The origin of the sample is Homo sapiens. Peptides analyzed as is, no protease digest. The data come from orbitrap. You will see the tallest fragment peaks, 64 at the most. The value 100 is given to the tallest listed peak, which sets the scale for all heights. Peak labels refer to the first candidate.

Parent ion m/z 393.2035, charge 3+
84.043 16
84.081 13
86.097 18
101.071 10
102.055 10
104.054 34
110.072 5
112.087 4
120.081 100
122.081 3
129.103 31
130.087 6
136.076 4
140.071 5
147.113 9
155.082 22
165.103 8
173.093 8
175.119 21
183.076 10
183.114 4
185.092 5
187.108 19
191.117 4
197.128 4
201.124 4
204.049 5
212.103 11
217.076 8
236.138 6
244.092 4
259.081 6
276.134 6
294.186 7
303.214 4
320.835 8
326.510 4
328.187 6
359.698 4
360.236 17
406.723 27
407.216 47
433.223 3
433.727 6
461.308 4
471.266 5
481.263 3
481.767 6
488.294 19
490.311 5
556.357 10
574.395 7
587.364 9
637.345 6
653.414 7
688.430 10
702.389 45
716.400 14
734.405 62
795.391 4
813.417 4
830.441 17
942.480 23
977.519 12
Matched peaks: 175.12 y1; 303.21 y2; 360.24 y3; 488.29 y4; 587.36 y5; 294.19 y5++; 702.39 y6; 977.52 y8; 326.51 y8+++; 471.27 y4-NH3; 236.14 y4-NH3++; 813.42 y7-NH3; 406.72 y7-H2O++; 407.22 y7-NH3++; 183.08 b2-H2O; 102.06 a1; 173.09 a2; 244.09 internal QD; 276.13 internal FQ; 84.08 imm. K-NH3; 101.07 imm. Q; 112.09 imm. R-NH3; 120.08 imm. F
Ranking:
* EAFQDVQGKR	very high
PTMs: none
Elemental formula: C50H80N16O17
Calculated monoisotopic mass: 1176.5887 Da
Intensity explained: 47%
Bond coverage: 7 of 9
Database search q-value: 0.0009
Taxon: Homo sapiens
Measured neutral mass: 1176.589 Da
Stretches of unproven order: E1-A2, F3-Q4